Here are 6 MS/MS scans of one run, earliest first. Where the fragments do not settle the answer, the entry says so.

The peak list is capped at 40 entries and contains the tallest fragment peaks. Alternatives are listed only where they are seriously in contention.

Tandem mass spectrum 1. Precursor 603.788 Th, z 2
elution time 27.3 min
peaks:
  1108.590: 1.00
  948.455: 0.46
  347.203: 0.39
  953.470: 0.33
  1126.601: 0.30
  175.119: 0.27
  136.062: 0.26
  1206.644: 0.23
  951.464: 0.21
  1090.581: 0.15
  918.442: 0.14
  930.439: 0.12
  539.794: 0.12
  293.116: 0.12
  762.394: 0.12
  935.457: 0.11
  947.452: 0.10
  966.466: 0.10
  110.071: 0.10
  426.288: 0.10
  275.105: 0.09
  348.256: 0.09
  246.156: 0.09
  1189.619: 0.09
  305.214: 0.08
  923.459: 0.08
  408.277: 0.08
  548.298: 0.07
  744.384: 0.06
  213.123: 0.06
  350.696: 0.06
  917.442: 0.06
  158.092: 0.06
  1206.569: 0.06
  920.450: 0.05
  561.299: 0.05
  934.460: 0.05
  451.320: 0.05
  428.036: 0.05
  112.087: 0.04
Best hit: [TMTpro]-S[Phospho]SSVDTAR - about even, 40%; or [TMTpro]-SSS[Phospho]VDTAR - less likely, 35%; or [TMTpro]-SS[Phospho]SVDTAR - less likely, 25%
Same sequence; the site is what is uncertain.
Annotated peaks for the first candidate:
ion	m/z
imm. R-17	112.087
y1-17	158.092
y1	175.119
y2	246.156
whole tag	305.214
y3	347.203
b3-98	548.298
y5	561.299
b5-98	762.394
parent	1206.569

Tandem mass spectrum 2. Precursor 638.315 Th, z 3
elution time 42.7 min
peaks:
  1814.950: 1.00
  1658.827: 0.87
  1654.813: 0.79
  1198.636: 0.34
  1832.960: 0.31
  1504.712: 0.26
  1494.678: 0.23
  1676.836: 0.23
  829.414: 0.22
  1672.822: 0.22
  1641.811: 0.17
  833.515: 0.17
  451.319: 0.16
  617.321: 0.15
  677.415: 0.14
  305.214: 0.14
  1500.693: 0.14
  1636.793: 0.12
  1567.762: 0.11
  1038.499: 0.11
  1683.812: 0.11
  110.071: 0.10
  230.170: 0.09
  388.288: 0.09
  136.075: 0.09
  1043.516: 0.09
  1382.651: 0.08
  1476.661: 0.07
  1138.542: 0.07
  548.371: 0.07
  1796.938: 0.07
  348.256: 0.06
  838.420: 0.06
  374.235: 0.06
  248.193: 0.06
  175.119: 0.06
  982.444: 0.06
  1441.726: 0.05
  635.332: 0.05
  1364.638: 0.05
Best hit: [TMTpro]-S[Phospho]QDYSDRPEK[TMTpro] - almost certain, 98%
Annotated peaks:
ion	m/z
imm. Y	136.075
whole tag	305.214
y1	451.319
b3-98	617.321
y3	677.415
y4	833.515
b6-98	982.444
b7-98	1138.542
y7	1198.636
b9-98	1364.638
y9	1441.726

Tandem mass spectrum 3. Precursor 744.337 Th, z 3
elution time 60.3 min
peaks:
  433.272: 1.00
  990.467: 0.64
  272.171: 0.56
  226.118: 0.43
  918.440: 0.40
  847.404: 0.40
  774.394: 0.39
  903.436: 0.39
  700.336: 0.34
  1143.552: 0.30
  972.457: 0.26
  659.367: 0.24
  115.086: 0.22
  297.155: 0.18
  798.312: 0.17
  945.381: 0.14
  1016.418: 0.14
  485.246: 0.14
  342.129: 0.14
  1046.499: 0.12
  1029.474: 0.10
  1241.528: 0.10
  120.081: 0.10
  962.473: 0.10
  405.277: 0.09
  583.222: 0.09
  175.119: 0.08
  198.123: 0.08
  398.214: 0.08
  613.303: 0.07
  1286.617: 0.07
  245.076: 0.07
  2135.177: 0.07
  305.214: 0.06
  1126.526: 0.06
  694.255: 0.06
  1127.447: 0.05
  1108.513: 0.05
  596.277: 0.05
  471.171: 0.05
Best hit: [TMTpro]-QPEDESPQAFSQSGS[Phospho]PR - almost certain, 98%
Annotated peaks:
ion	m/z
imm. F	120.081
y1	175.119
internal PQ-28	198.123
internal PQ	226.118
internal ED	245.076
y2	272.171
internal PQA	297.155
whole tag	305.214
internal PED	342.129
y4-98	398.214
a1	405.277
b1	433.272
internal PEDE	471.171
y5-98	485.246
y5	583.222
y6-98	613.303
b3	659.367
y6-17	694.255
y7-98	700.336
b4	774.394
y7	798.312
y8-98	847.404
b5	903.436
y9-98	918.440
y8	945.381
a6	962.473
b6-18	972.457
b6	990.467
y9	1016.418
y10-98	1046.499
y10-17	1127.447
y11-98	1143.552
y11	1241.528
b9	1286.617

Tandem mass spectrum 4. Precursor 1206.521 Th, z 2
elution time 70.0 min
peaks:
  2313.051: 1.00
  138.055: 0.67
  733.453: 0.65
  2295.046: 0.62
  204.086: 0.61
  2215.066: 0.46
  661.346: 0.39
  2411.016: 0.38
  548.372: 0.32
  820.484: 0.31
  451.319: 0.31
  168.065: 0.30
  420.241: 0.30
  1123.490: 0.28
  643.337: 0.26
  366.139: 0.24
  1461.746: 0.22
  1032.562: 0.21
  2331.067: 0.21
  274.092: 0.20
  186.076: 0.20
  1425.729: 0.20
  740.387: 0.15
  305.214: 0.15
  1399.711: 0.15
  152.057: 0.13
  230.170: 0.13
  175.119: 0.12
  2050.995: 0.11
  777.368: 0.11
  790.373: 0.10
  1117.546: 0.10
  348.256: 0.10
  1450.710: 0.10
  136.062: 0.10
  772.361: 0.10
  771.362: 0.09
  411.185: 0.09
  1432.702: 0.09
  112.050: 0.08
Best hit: [TMTpro]-S[Phospho]SGQESESIPEYTAEEER - less likely, 30%; or [TMTpro]-SSGQES[Phospho]ESIPEYTAEEER - less likely, 15%; or [TMTpro]-SS[Phospho]GQESESIPEYTAEEER - less likely, 5%
Same sequence; the site is what is uncertain.
Annotated peaks for the first candidate:
ion	m/z
y1	175.119
whole tag	305.214
y9	1123.490

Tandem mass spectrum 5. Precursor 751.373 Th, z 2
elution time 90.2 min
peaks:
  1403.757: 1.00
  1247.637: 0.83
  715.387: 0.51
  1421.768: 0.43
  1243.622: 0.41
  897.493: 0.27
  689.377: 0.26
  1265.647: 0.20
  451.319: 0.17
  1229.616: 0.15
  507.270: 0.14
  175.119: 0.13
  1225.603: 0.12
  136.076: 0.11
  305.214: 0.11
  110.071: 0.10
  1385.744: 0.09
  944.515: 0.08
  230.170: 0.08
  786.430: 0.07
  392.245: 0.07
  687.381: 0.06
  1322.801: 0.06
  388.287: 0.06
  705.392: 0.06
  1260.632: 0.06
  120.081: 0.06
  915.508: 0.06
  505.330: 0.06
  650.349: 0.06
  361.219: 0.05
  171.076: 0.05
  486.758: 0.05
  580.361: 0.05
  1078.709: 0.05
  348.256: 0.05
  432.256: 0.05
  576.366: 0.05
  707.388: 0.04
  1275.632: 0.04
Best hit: [TMTpro]-SDLS[Phospho]PWAVSR - almost certain, 99%
Annotated peaks:
ion	m/z
y1	175.119
whole tag	305.214
y3	361.219
b1	392.245
y4	432.256
b2	507.270
b4-98	689.377
y6	715.387
b5-98	786.430
y8-98	897.493

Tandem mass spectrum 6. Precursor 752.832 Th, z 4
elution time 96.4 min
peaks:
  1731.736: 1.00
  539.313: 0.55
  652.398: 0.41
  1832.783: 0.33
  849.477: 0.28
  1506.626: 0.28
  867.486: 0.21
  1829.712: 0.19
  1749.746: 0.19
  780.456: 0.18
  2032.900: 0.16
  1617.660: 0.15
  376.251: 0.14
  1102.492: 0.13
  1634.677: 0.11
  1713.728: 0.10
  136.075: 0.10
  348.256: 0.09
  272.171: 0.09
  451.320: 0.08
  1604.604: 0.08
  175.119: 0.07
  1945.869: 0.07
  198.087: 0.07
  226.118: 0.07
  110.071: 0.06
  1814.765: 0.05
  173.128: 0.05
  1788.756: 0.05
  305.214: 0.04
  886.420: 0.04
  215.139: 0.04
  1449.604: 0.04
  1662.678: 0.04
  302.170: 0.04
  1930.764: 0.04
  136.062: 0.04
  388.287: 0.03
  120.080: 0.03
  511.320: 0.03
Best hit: [TMTpro]-AYLQSIT[Phospho]PQGYSDSEERES[Phospho]MPR - about even, 40%; or [TMTpro]-AYLQSITPQGYS[Phospho]DSEERES[Phospho]MPR - less likely, 25%; or [TMTpro]-AYLQSIT[Phospho]PQGYSDS[Phospho]EERESMPR - less likely, 10%; or [TMTpro]-AYLQSITPQGY[Phospho]SDSEERES[Phospho]MPR - less likely, 5%
Same sequence; the site is what is uncertain.
Annotated peaks for the first candidate:
ion	m/z
imm. Y	136.075
y1	175.119
internal PQ	226.118
y2	272.171
whole tag	305.214
a1	348.256
b1	376.251
a2	511.320
b2	539.313
b3	652.398
b4	780.456
b5-18	849.477
b5	867.486
y7-98	886.420
y9-98	1102.492
y13-18	1604.604
y15-98	1749.746
y15-18	1829.712
y16-98	1930.764

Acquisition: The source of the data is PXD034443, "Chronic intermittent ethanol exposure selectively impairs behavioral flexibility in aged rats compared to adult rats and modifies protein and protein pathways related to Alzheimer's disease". Sample organism: Rattus norvegicus. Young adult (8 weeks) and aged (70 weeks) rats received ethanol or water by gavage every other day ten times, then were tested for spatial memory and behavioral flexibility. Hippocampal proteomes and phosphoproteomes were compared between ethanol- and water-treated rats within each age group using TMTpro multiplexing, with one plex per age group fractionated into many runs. Conditions of this sample: material: hippocampus; time: aged (70 weeks old at start); extract: phosphopeptide enrichment; tmt mix: ethanol gavage and water gavage rats; fraction: 11. Proteolytic enzyme: trypsin. Recorded on Q Exactive HF.